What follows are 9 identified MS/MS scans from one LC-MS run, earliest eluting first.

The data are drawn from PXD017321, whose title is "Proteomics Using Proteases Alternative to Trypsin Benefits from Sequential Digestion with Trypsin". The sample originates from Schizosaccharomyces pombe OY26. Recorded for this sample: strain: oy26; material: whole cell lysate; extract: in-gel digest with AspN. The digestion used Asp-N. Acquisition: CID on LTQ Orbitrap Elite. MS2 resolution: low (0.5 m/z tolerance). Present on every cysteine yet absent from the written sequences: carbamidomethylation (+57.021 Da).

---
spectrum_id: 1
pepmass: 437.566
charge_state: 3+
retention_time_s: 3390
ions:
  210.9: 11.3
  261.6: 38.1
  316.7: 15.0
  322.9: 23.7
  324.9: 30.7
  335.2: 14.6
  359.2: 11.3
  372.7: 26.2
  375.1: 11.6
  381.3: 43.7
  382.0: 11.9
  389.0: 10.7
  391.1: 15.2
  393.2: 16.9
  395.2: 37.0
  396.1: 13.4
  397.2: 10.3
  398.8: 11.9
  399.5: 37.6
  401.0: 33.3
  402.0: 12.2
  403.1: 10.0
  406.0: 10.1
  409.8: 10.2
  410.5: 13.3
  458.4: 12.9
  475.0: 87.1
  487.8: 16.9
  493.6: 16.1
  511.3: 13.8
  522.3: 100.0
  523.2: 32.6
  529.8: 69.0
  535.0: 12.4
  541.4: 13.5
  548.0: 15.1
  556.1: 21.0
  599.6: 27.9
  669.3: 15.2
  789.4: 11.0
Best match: DRKIEFPSYR
Certainty: very likely, 90%
Lower-ranked matches: none close
Bond coverage: 2 of 9
Protein match: 26S proteasome regulatory subunit 6B homolog (rpt3, O74894)
Protein positions: 297-306
Identified fragments: y4++ = 261.6 | y5++ = 335.2 | b6++ = 395.2 | y9+++ or y6++ = 399.5 | y4 = 522.3 | y4 13C = 523.2 | y5 = 669.3 | b6 = 789.4

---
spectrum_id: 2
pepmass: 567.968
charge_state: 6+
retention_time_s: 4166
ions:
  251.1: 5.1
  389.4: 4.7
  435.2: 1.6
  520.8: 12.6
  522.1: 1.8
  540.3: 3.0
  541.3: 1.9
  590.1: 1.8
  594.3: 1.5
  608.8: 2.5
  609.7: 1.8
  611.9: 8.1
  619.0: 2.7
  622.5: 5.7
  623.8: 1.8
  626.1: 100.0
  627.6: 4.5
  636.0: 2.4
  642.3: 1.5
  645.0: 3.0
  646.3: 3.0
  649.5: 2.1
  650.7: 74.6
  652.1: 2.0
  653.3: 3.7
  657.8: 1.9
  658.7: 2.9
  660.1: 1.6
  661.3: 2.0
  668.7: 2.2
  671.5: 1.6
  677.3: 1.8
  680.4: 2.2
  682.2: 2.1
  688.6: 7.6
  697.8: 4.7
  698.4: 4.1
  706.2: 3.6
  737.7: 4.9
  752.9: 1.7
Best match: DYAERAVPEQIKHKVNEKGELVSEIVRHE
Certainty: very likely, 90%
Lower-ranked matches: none close
Bond coverage: 3 of 28
Protein match: Adenylyl cyclase-associated protein (cap1, P36621)
Protein positions: 523-551
Identified fragments: a2 = 251.1 | y4 = 540.3 | y5 = 653.3 | b6 = 706.2

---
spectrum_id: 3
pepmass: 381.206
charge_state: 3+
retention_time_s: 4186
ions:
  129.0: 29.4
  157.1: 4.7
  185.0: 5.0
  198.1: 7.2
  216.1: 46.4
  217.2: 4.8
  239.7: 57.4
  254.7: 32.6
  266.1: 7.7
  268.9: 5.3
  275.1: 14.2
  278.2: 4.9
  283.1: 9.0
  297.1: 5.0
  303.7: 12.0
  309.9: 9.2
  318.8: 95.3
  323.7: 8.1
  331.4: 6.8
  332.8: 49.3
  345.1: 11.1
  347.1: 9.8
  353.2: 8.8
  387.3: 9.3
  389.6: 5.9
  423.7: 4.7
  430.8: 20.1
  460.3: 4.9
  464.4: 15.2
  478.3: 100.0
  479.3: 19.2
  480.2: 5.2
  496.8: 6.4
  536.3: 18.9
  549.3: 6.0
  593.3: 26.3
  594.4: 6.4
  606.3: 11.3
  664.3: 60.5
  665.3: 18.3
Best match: DVHALGALSKM
Certainty: near certain, 99%
Lower-ranked matches: none close
Bond coverage: 6 of 10
Protein match: Alanine--tRNA ligase (ala1, O13914)
Protein positions: 477-487
Identified fragments: y4++ = 239.7 | y5-H2O++ = 266.1 | b5++ = 268.9 | y5++ = 275.1 | y2 = 278.2 | b6++ = 297.1 | y6++ = 303.7 | y9+++ = 309.9 | b7-H2O++ = 323.7 | b7++ = 332.8 | y3-H2O = 347.1 | b9-H2O++ = 423.7 | y4-H2O = 460.3 | y9++ = 464.4 | y4 = 478.3 | y4 13C = 479.3 | b10++ = 496.8 | b5 = 536.3 | y5 = 549.3 | b6 = 593.3 | b6 13C = 594.4 | y6 = 606.3 | b7 = 664.3 | b7 13C = 665.3

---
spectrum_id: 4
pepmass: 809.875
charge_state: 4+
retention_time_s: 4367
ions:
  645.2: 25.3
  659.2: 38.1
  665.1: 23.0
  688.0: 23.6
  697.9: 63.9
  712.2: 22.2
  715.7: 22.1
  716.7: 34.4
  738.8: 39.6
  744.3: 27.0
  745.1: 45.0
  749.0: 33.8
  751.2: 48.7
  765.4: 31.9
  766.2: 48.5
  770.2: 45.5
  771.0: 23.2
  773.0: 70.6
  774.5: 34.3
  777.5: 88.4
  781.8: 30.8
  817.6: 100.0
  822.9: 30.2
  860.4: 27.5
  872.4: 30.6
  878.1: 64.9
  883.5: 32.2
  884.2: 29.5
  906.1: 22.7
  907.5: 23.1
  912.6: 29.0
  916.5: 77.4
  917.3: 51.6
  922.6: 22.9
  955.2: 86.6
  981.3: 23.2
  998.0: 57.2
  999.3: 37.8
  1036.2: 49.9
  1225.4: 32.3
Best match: DQNDKPRGFGFVNYANHECAQKAVDELN
Certainty: very likely, 90%
Lower-ranked matches: none close
Bond coverage: 6 of 27
Protein match: Polyadenylate-binding protein, cytoplasmic and nuclear (pab1, P31209)
Protein positions: 295-322
Identified fragments: y17+++ = 659.2 | b20+++ = 774.5 | b16++ = 912.6 | y8 = 916.5 | b17++ = 981.3 | b26+++ = 998.0 | b21++ = 1225.4

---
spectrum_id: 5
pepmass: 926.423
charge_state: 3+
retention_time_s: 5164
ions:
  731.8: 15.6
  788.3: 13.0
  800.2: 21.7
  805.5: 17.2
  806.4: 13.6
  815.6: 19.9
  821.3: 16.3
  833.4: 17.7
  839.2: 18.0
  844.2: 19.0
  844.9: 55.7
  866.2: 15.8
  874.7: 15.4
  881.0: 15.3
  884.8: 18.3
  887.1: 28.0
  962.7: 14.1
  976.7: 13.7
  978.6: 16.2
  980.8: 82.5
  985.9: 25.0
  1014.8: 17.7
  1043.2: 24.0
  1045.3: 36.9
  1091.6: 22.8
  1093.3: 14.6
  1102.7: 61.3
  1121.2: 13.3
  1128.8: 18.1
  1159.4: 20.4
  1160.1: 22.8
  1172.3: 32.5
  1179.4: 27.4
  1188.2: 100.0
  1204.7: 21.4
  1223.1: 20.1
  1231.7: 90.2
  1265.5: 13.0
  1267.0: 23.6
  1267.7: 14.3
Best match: DEASGNDETGNGSQTSPFKTAIHALET
Certainty: very likely, 90%
Lower-ranked matches: none close
Bond coverage: 7 of 26
Protein match: Probable asparagine--tRNA ligase, cytoplasmic (nrs1, O94567)
Protein positions: 22-48
Identified fragments: y19++ = 980.8 | y20++ = 1045.3 | y21++ = 1102.7 | y22++ = 1159.4 | y23++ = 1188.2 | y24++ = 1231.7 | y25++ = 1267.0

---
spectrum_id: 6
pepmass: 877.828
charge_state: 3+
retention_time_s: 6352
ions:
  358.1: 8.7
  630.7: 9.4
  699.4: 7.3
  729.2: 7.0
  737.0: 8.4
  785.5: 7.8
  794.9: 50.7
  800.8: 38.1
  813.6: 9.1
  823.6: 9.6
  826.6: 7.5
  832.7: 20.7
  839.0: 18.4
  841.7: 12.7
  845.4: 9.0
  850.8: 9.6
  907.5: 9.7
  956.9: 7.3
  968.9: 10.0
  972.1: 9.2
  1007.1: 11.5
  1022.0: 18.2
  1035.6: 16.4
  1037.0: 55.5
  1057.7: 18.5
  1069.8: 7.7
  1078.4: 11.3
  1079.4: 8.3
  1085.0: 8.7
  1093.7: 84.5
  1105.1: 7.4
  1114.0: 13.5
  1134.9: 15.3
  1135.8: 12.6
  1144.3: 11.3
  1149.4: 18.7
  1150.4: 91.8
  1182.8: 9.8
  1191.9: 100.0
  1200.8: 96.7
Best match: (+42.01)-MLALKLQKKYPELTNEEILTLT
Certainty: very likely, 90%
Lower-ranked matches: none close
Bond coverage: 9 of 21
Protein match: Fimbrin (fim1, O59945)
Protein positions: 1-22
Identified fragments: b3 = 358.1 | b10++ = 630.7 | b18+++ = 729.2 | b20+++ = 800.8 | b7-NH3 or y14-H2O++ = 823.6 | y14++ = 832.7 | b14-H2O++ = 841.7 | b14++ = 850.8 | b15++ = 907.5 | b16++ = 972.1 | b17++ = 1037.0

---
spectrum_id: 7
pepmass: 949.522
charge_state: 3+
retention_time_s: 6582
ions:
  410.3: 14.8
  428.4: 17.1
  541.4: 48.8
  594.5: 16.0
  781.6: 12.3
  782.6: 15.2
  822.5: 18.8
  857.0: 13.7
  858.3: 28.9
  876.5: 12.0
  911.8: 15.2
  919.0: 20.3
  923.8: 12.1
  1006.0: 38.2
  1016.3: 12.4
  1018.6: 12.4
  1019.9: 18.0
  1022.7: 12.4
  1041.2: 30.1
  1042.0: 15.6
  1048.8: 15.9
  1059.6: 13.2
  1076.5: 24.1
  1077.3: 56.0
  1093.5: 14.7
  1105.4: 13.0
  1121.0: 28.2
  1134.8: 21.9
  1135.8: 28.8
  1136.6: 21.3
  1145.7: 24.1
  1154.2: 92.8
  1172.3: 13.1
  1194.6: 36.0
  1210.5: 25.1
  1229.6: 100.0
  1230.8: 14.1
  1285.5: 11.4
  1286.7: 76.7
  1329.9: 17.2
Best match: DAKLLPAIKAIPNMKEYLAASFALSNG
Certainty: very likely, 90%
Lower-ranked matches: none close
Bond coverage: 9 of 26
Protein match: Large ribosomal subunit protein eL6 (rpl6, P79071)
Protein positions: 161-187
Identified fragments: b4-H2O = 410.3 | b4 = 428.4 | b5 = 541.4 | b8 = 822.5 | y16++ = 857.0 | b18++ = 1006.0 | b19++ = 1041.2 | b20++ = 1076.5 | y21++ = 1105.4 | b11 = 1134.8 | y23++ = 1210.5 | b23++ = 1229.6

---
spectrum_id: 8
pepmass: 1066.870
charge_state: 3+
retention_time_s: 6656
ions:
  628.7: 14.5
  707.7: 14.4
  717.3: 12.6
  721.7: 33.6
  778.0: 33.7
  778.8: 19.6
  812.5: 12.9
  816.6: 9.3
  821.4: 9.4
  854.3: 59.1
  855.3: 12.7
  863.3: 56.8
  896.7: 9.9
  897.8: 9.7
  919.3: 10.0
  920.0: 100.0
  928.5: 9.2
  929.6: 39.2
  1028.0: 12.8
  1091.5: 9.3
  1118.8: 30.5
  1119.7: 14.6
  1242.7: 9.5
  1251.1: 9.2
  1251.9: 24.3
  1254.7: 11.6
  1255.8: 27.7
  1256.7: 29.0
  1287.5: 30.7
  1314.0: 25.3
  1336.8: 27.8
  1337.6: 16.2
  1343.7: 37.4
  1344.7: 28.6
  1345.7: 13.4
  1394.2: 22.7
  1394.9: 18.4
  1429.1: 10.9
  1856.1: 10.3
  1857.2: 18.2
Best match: (+42.01)-SVIEIRSYQHWISTIPKSGYLAVDCYA
Certainty: very likely, 90%
Lower-ranked matches: none close
Bond coverage: 8 of 26
Protein match: Thioredoxin-like protein 1 (txl1, Q9USR1)
Protein positions: 2-28
Identified fragments: b10++ = 628.7 | b11++ = 721.7 | b12++ = 778.0 | b13-H2O++ = 812.5 | b13++ = 821.4 | b14-H2O++ = 863.3 | b15++ = 928.5 | b24+++ = 929.6 | b9 or y10 = 1118.8 | b21++ = 1251.1 | b10 = 1255.8 | y12 = 1343.7 | y12 13C = 1344.7 | b24++ = 1394.2 | y24++ = 1429.1 | b15 = 1856.1

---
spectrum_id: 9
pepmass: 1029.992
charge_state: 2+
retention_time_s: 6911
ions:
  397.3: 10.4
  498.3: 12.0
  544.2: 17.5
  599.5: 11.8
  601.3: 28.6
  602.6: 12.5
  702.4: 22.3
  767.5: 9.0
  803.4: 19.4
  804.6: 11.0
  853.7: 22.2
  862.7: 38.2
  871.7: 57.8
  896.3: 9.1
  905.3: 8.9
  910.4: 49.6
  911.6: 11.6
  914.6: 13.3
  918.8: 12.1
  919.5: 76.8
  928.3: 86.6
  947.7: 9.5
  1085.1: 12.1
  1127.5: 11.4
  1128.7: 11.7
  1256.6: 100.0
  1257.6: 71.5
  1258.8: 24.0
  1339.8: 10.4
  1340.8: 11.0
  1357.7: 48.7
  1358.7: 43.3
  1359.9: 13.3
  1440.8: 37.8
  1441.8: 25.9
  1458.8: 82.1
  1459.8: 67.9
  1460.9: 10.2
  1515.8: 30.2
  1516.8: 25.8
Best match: DNVANLLSHYETTGPEIW
Certainty: very likely, 90%
Lower-ranked matches: none close
Bond coverage: 7 of 17
Protein match: Cysteine synthase 1 (cys11, O59701)
Protein positions: 158-175
Identified fragments: y4 = 544.2 | y5 = 601.3 | y6 = 702.4 | y7 = 803.4 | y7 13C = 804.6 | b16++ = 871.7 | b17++ = 928.3 | b10 = 1127.5 | b11 = 1256.6 | b11 13C = 1257.6 | b12 = 1357.7 | b12 13C = 1358.7 | b13 = 1458.8 | b13 13C = 1459.8 | b14 = 1515.8 | b14 13C = 1516.8